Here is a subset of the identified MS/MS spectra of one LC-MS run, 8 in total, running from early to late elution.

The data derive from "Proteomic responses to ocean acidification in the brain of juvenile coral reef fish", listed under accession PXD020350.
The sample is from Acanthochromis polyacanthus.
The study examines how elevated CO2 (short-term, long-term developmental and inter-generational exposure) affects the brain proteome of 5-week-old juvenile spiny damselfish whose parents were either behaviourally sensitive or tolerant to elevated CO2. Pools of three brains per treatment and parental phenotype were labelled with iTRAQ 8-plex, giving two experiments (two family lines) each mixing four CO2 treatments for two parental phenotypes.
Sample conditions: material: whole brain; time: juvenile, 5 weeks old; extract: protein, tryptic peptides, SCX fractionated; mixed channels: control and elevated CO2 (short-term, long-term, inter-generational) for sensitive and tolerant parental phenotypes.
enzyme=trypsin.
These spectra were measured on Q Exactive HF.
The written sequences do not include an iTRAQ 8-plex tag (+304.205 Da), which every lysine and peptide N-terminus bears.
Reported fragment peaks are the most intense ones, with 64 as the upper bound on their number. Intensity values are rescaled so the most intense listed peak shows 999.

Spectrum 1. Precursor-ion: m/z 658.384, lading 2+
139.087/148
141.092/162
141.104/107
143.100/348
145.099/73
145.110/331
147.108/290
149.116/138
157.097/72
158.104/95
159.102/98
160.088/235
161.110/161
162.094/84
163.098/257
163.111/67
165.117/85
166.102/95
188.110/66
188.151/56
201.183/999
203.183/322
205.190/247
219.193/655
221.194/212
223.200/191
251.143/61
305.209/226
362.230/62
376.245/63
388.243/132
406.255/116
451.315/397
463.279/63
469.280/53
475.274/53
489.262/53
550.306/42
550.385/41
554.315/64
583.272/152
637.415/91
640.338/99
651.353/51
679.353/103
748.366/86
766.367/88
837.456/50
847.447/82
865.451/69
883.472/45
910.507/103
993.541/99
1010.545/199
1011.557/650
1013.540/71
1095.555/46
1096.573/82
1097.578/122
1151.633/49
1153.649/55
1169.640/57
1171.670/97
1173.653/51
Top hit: TGSESVK
Assignment confidence: 90%
Fragment assignments:
m/z 451.315: y1
m/z 305.209: whole tag
m/z 406.255: b1
m/z 910.507: y6
m/z 679.353: b4
m/z 637.415: y3
m/z 748.366: b5-H2O
m/z 847.447: b6-H2O
m/z 865.451: b6
m/z 463.279: b2
m/z 651.353: a4
m/z 837.456: a6
m/z 550.306: b3
m/z 550.385: y2

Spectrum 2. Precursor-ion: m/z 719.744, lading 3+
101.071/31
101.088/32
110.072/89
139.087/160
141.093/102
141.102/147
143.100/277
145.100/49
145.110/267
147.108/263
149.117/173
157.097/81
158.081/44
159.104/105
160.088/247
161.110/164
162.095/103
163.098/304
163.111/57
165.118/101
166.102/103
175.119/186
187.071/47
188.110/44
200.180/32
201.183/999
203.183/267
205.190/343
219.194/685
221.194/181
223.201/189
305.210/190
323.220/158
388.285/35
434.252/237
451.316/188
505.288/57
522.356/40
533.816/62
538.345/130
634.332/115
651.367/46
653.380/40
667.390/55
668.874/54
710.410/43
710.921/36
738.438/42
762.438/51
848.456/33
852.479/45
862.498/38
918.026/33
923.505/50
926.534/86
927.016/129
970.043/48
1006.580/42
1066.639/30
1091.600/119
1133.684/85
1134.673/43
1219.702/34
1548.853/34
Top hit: EAEKPAANAESK
Assignment confidence: 99%
Fragment assignments:
m/z 434.252: b1
m/z 305.210: whole tag
m/z 451.316: y1
m/z 538.345: y2
m/z 1091.600: y8
m/z 634.332: b3
m/z 533.816: b4^2
m/z 505.288: b2
m/z 667.390: y3
m/z 923.505: y6
m/z 852.479: y5
m/z 710.410: b8^2
m/z 738.438: y4
m/z 653.380: b7^2
m/z 862.498: y11^2
m/z 1066.639: b4

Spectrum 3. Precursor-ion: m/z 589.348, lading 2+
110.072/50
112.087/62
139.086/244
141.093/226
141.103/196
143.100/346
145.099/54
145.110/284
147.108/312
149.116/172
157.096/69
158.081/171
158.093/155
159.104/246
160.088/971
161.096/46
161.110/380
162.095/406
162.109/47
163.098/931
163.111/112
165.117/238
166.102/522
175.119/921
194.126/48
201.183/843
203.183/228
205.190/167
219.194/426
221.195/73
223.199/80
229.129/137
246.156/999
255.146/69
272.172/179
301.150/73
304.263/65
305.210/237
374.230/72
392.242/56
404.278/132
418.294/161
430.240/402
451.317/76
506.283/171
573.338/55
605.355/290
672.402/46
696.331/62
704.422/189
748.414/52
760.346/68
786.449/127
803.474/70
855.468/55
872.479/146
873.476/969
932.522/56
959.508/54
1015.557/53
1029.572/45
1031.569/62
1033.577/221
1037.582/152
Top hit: SNVVVEAR
Assignment confidence: 99%
Fragment assignments:
m/z 246.156: y2
m/z 175.119: y1
m/z 605.355: b3
m/z 305.210: whole tag
m/z 704.422: b4
m/z 506.283: b2
m/z 158.093: y1-NH3
m/z 229.129: y2-NH3
m/z 786.449: y7
m/z 112.087: imm(R-NH3)
m/z 932.522: b6
m/z 392.242: b1
m/z 573.338: y5
m/z 672.402: y6

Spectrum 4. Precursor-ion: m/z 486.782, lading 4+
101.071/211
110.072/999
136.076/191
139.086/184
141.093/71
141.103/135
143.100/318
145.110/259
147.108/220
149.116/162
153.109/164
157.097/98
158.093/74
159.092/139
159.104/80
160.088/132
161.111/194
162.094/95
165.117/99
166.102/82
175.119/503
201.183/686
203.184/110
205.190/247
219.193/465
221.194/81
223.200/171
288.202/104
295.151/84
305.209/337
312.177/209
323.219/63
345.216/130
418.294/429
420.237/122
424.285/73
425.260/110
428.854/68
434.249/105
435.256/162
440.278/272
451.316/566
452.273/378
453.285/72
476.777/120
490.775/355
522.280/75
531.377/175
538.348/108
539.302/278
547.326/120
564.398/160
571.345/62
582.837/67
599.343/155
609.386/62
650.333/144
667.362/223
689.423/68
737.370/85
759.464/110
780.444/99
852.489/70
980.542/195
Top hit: RLDYQIALQNLHR
Assignment confidence: 99%
Fragment assignments:
m/z 110.072: imm(H)
m/z 175.119: y1
m/z 490.775: b5^2
m/z 539.302: y4
m/z 667.362: y5
m/z 101.071: imm(Q)
m/z 312.177: y2
m/z 980.542: b5
m/z 136.076: imm(Y)
m/z 650.333: y5-NH3
m/z 345.216: b3^2
m/z 425.260: y3
m/z 780.444: y6
m/z 295.151: y2-NH3
m/z 522.280: y4-NH3
m/z 158.093: y1-NH3
m/z 852.489: b4
m/z 689.423: b3
m/z 582.837: b7^2

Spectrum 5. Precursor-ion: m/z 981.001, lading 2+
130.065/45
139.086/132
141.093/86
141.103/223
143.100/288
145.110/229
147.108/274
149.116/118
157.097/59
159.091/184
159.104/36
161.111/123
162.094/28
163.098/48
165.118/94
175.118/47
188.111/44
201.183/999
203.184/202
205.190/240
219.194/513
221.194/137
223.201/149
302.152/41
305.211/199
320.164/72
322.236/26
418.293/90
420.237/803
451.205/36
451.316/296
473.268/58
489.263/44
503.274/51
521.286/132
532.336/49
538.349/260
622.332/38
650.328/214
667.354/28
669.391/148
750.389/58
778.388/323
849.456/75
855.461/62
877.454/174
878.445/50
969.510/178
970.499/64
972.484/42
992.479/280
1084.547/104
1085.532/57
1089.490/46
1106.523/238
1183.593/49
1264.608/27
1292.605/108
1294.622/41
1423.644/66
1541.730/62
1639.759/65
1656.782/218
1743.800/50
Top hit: DTEQVDNWMSK
Assignment confidence: 99%
Fragment assignments:
m/z 420.237: b1
m/z 778.388: b4
m/z 451.316: y1
m/z 992.479: b6
m/z 538.349: y2
m/z 1106.523: b7
m/z 650.328: b3
m/z 305.211: whole tag
m/z 159.091: imm(W)
m/z 969.510: y5
m/z 877.454: b5
m/z 669.391: y3
m/z 521.286: b2
m/z 1292.605: b8
m/z 1084.547: y6
m/z 849.456: a5
m/z 1423.644: b9
m/z 855.461: y4
m/z 750.389: a4
m/z 503.274: b2-H2O
m/z 1183.593: y7
m/z 1089.490: b7-NH3
m/z 972.484: prec-NH3^2
m/z 1294.622: y8-NH3
m/z 622.332: a3
m/z 1264.608: a8

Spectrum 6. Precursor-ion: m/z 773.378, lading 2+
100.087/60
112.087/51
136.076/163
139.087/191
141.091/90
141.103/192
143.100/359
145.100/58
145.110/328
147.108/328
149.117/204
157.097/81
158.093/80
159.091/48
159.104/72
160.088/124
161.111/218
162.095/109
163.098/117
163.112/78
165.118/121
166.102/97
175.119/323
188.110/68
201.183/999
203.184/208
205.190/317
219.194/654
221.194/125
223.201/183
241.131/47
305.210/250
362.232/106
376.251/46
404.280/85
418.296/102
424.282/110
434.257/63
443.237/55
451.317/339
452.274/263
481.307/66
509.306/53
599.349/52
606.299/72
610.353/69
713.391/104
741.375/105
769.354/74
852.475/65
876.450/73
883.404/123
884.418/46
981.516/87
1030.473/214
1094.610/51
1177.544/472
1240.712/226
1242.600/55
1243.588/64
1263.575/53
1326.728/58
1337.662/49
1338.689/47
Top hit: FFNYYANM(+15.99)R
Assignment confidence: 90%
Fragment assignments:
m/z 175.119: y1
m/z 452.274: b1
m/z 305.210: whole tag
m/z 1030.473: y8-CH4SO
m/z 136.076: imm(Y)
m/z 883.404: y7-CH4SO
m/z 424.282: a1
m/z 741.375: prec-CH4SO^2
m/z 713.391: b3
m/z 158.093: y1-NH3
m/z 876.450: b4
m/z 606.299: y5-CH4SO
m/z 443.237: y4-CH4SO
m/z 599.349: b2
m/z 112.087: imm(R-NH3)

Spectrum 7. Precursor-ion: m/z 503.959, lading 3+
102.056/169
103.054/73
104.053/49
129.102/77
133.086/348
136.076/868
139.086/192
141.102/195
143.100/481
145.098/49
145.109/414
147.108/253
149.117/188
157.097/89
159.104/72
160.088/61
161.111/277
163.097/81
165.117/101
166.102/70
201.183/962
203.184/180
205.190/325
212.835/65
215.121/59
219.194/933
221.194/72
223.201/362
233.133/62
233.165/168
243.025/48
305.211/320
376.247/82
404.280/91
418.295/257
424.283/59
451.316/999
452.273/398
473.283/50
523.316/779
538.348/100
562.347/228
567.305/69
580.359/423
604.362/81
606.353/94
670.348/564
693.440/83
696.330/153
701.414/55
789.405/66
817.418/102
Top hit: FAM(+15.99)FIEK
Assignment confidence: 99%
Fragment assignments:
m/z 451.316: y1
m/z 523.316: b2
m/z 670.348: b3
m/z 580.359: y2
m/z 305.211: whole tag
m/z 562.347: y2-H2O
m/z 102.056: imm(E)
m/z 817.418: b4
m/z 606.353: b3-CH4SO
m/z 693.440: y3
m/z 424.283: a1
m/z 104.053: imm(M)

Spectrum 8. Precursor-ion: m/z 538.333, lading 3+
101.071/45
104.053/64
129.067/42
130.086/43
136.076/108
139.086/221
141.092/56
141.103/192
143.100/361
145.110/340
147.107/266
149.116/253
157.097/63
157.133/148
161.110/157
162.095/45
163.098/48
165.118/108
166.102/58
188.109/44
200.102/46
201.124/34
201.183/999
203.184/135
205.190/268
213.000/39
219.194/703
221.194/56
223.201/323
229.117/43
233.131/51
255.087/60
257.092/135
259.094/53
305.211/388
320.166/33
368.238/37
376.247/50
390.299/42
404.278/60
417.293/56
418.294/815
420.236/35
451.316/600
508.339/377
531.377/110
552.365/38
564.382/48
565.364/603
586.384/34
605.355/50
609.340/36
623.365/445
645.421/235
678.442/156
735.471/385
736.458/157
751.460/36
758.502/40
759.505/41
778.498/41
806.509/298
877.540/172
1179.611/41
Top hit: LFIGAAIDGK
Assignment confidence: 99%
Fragment assignments:
m/z 418.294: b1
m/z 565.364: b2
m/z 451.316: y1
m/z 623.365: y3
m/z 305.211: whole tag
m/z 735.471: b4
m/z 508.339: y2
m/z 806.509: b5
m/z 877.540: b6
m/z 736.458: y4
m/z 678.442: b3
m/z 605.355: y3-H2O
m/z 200.102: int GAA
m/z 390.299: a1